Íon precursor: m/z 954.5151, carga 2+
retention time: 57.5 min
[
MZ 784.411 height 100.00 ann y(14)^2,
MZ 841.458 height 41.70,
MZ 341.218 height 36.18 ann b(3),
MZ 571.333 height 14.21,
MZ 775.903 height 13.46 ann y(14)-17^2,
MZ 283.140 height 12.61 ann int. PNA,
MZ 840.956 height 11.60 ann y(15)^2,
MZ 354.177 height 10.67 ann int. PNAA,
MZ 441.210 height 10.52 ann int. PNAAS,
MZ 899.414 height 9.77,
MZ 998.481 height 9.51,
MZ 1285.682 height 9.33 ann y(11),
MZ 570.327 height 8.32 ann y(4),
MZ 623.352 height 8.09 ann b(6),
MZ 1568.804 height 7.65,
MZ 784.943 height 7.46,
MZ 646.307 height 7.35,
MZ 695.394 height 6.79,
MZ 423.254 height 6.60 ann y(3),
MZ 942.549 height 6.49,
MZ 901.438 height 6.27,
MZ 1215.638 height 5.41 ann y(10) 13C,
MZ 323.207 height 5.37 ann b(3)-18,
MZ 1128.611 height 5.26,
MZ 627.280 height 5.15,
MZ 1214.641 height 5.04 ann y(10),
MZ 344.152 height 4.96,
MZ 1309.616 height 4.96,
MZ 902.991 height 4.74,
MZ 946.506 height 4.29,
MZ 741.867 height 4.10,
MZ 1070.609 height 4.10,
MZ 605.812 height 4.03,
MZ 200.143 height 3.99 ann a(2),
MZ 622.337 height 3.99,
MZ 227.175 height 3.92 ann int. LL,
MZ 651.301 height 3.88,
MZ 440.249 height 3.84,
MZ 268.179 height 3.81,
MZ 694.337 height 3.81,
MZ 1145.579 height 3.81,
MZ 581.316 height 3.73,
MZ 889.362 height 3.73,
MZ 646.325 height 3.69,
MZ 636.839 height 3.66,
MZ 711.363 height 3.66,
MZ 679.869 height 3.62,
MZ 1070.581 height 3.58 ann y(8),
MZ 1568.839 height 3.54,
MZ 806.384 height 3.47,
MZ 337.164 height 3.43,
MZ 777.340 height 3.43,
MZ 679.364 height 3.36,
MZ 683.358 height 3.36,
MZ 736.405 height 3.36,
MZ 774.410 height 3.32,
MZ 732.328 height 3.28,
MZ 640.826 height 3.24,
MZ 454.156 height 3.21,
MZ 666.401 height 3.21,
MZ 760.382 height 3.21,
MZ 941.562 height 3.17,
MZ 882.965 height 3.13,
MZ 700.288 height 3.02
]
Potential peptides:
- NLLPNAASGESK(cam)VFYLK (confidence 70%)
Neutral mass: 1907.016 Da

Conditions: Source organism: Adineta vaga. Conditions of this sample: material: whole animal soluble protein extract. The peptides come from proteins digested with trypsin. These spectra were measured on timsTOF Pro.